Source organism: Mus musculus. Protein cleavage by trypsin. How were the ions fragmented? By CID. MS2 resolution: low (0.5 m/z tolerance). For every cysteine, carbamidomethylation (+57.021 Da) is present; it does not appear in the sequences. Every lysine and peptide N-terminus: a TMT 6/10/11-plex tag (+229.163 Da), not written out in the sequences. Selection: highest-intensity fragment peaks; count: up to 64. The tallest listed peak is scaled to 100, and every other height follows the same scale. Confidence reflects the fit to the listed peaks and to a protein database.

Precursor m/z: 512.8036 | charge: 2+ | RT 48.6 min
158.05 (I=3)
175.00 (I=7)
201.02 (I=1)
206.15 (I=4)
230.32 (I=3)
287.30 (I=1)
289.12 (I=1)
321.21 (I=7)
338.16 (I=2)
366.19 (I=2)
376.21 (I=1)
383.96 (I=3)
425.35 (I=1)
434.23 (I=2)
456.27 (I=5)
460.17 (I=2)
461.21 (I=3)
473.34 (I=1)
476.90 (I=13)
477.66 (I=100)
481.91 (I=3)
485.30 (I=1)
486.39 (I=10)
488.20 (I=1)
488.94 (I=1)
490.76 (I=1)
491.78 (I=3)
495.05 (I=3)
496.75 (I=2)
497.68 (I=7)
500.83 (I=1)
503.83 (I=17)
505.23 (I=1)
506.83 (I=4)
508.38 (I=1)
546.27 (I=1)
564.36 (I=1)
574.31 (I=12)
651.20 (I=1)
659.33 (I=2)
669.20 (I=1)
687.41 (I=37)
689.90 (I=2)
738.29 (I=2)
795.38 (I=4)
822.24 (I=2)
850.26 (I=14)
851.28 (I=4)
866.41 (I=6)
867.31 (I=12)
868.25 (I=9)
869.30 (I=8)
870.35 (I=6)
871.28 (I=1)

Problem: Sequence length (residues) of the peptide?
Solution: 7 amino acid residues.

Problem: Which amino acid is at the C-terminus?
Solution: R (arginine).

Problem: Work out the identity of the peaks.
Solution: 175.00 [y1]; 461.21 [b3]; 574.31 [b4]; 687.41 [b5]; 850.26 [b6]; 158.05 [y1-NH3]; 321.21 [y2-NH3]; 503.83 [prec-H2O(2+)]; 851.28 [b6 iso1]

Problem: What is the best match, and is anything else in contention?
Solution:
* GSSLLYR [0.98]

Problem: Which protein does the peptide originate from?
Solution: Receptor expression-enhancing protein 1 (Reep1, Q8BGH4), residues 83 to 89; number of other genes with the same peptide: 1.

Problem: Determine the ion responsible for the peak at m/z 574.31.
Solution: m/z 574.31 is b4: the first 4 residues (GSSL), charge 1+.